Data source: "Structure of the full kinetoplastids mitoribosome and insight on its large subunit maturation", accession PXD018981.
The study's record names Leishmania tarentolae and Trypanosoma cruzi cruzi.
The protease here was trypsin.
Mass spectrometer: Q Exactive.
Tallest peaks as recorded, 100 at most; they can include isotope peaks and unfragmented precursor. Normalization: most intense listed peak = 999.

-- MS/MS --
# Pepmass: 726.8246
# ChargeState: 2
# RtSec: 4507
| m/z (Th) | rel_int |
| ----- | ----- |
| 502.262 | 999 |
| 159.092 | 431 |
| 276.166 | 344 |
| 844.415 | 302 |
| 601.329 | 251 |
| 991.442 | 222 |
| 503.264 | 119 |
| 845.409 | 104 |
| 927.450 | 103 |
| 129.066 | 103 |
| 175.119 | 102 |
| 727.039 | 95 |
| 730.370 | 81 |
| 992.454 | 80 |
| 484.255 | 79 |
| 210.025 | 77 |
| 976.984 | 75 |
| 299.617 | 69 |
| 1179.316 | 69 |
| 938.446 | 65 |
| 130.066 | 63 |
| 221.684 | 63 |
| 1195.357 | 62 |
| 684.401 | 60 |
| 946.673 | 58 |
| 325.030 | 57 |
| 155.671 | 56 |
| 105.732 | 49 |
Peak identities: 175.119 y1, 276.166 y2, 502.262 y4, 601.329 y5, 730.370 y6, 844.415 y7, 991.442 y8, 484.255 y4-18, 927.450 y8-64, 159.092 immonium W, 503.264 y4 isotope, 992.454 y8 isotope
Peptide call: SSTWM[Oxidation]NEVPETR (very strong)
Molecular formula: C60H93N17O23S
Calculated monoisotopic mass: 1451.6351 Da
Share of listed intensity explained: 73%
Bond coverage: 7 of 11
Source protein: Pentacotripeptide-repeat region of PRORP domain-containing protein (LtaPh_2904451, A0A640KL19)
Position in protein: 482-493